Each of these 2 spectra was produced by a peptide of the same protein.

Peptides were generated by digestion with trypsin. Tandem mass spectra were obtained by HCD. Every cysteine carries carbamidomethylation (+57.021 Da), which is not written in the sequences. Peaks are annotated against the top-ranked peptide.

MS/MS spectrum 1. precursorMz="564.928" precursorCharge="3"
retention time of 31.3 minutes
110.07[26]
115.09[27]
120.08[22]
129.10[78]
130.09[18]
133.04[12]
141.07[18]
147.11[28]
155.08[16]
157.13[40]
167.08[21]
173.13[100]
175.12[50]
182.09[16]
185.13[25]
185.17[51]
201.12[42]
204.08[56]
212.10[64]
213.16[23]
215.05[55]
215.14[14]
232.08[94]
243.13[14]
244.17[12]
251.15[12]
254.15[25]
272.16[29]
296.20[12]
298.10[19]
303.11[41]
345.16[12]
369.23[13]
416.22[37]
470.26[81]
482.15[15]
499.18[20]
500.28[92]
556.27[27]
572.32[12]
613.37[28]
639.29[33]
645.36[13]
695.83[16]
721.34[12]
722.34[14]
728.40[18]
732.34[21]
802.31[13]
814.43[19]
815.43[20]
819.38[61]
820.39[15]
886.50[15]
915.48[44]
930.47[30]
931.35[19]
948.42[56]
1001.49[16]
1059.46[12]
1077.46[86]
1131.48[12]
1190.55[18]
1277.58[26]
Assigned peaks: y1 +K (147.11), y4 +PGD (416.22), y5 +R (572.32), y6 +C (732.34), y7 +S (819.38), y8 +E (948.42), y9 +E (1077.46), y10 +I (1190.55), y12(2+) +LS (695.83), b2 +AC (232.08), b3 +A (303.11), y1-H2O (129.10), y1-NH3 (130.09), y9-H2O (1059.46), a2 (204.08), int. ALS-H2O (254.15), int. ALS (272.16), int. CAL (345.16), immonium C(cam) (133.04)
Shortlist:
1. ACALSIEESCRPGDK (prob. 99%)

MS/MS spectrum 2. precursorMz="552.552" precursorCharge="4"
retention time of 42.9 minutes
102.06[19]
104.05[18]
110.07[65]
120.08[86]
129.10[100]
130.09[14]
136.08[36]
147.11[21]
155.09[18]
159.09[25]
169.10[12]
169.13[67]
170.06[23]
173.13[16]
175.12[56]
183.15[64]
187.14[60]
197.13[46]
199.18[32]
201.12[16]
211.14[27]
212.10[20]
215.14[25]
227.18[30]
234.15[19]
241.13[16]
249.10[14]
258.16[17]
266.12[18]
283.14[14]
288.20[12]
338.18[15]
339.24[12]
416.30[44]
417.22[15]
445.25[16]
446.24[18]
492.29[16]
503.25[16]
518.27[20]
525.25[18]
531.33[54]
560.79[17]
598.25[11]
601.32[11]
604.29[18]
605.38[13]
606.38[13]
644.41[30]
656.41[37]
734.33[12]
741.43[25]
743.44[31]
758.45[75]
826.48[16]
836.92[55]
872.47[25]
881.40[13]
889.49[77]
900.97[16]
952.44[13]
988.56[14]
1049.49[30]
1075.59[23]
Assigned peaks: y1 +R (175.12), y2 +L (288.20), y3 +K (416.30), y4 +D (531.33), y5 +L (644.41), y6 +N (758.45), y7 +M (889.49), y7(2+) (445.25), y8 +V (988.56), y9 +S (1075.59), y15(2+) (836.92), y16(2+) +K (900.97), b2 +VP (197.13), y6-NH3 (741.43), y7-NH3 (872.47), b12-H2O(2+) (601.32), a2 (169.13), int. PNA (283.14), int. PIK (339.24), int. PNAGEE (598.25), immonium E (102.06), immonium M (104.05)
Shortlist:
1. VPPIKPNAGEESVMNLDKLR (prob. 99%)

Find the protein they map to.
Succinate dehydrogenase [ubiquinone] flavoprotein subunit, mitochondrial (SDHA, P31040, Homo sapiens).

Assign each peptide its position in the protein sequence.
ACALSIEESCRPGDK (466-480), VPPIKPNAGEESVMNLDKLR (481-500).

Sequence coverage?
A total of 35 of 664 residues (5%).